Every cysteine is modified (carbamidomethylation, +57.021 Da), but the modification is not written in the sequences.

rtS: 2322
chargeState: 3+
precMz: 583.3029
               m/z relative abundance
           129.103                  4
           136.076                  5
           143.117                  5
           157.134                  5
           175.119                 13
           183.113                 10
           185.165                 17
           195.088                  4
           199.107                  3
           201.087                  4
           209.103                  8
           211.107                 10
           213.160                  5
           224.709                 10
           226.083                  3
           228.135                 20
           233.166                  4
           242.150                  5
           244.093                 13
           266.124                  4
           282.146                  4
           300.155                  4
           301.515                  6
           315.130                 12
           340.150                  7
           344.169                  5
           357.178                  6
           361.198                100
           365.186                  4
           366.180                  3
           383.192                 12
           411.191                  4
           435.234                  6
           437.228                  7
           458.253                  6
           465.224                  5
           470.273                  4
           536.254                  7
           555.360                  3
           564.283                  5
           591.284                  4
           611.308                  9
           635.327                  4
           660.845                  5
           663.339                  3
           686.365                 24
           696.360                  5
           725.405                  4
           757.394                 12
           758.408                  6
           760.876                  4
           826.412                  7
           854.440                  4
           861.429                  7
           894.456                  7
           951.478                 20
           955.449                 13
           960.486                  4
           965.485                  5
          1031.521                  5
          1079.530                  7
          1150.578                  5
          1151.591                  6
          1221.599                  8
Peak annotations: y1+ (175.119); internal-GH (195.088); internal-EA (201.087); internal-HA (209.103); b2-NH3+ (211.107); internal-NE-H2O (226.083); b2+ (228.135); internal-AVA (242.150); internal-NE (244.093); internal-GHA (266.124); internal-EAV-H2O (282.146); internal-EAV (300.155); internal-NEA (315.130); b3-NH3+ (340.150); y2-NH3+ (344.169); b3+ (357.178); y2+ (361.198); b4-NH3+ (411.191); y11++ (611.308); y12++ (660.845); y5+ (686.365); y13++ (696.360); y6+ (757.394); y14++ (760.876); b9+ (854.440); y7+ (894.456); y8+ (951.478); y9+ (1079.530); y10+ (1150.578); y10+ 13C (1151.591); y11+ (1221.599)
Candidates, best first: {"INEAVAAQGHAPIDWR": "almost certain"}
PTMs: none | Formula: C77H118N24O23 | Intensity explained: 63% | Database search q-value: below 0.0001 | Residues whose order the peaks leave open: I1-N2, P12-D14

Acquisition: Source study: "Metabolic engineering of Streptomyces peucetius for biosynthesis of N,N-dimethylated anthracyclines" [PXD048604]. Sample source (organism): Streptomyces peucetius subsp. caesius. The industrial Streptomyces peucetius strain G001 was engineered with aclarubicin and rhodomycin pathway genes and a dnrS deletion to produce N,N-dimethylated anthracyclines. Label-free quantitative proteomics of the engineered strain MAG304, grown in E1 medium and harvested after 2, 3 or 4 days, was used to check whether the P450 DoxA is abundant enough. Proteins were digested with trypsin. Mass spectrometer: Q Exactive HF. Fragmentation method: HCD.